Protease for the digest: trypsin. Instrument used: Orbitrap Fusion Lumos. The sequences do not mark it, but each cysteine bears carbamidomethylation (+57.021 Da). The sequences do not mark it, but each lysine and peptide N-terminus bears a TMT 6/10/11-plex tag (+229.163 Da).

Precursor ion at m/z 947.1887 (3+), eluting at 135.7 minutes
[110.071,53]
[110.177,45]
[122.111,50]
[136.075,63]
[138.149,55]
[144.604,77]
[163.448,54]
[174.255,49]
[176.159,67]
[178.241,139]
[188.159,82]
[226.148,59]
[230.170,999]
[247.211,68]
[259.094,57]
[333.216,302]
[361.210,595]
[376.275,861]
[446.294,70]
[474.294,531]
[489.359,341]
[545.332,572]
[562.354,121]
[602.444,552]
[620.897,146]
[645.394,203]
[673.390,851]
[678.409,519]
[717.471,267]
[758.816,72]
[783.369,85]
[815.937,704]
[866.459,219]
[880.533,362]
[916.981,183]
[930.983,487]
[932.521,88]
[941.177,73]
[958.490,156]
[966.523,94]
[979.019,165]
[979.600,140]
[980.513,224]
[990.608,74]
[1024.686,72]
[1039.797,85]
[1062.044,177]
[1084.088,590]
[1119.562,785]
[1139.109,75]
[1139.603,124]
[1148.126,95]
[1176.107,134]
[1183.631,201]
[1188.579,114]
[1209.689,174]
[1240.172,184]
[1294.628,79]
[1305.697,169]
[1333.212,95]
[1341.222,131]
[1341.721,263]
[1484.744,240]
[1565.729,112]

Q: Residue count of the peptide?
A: 18 amino acid residues.

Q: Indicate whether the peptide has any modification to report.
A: The answer is no.

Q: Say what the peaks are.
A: 136.075 (immonium Y), 230.170 (intact tag), 333.216 (a1+), 361.210 (b1+), 376.275 (y1+), 446.294 (a2+), 474.294 (b2+), 489.359 (y2+), 545.332 (b3+), 602.444 (y3+), 620.897 (b7++), 645.394 (a4+), 673.390 (b4+), 678.409 (b8++), 717.471 (y4+), 815.937 (b10++), 866.459 (b11++), 880.533 (y5+), 930.983 (b12++), 941.177 (prec-H2O+++), 958.490 (internal PLKDCD), 979.019 (y12++), 979.600 (y6+), 980.513 (b13++), 1062.044 (b14++), 1084.088 (y14++), 1119.562 (b15++), 1139.109 (y15-H2O++), 1139.603 (y15-NH3++), 1148.126 (y15++), 1176.107 (b16++), 1183.631 (y16++), 1209.689 (y8+), 1240.172 (y17++), 1484.744 (y10+)

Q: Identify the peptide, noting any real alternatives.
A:
#1 MLAQPLKDCDTEVYDIIK [0.99]

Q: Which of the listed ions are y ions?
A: y1, y2, y3, y4, y5, y6, y8, y10, y12, y14, y15, y16 and y17.

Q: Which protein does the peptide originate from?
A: Serine hydroxymethyltransferase (SHMT1, A0ABI7XTY9), residues 21 to 38.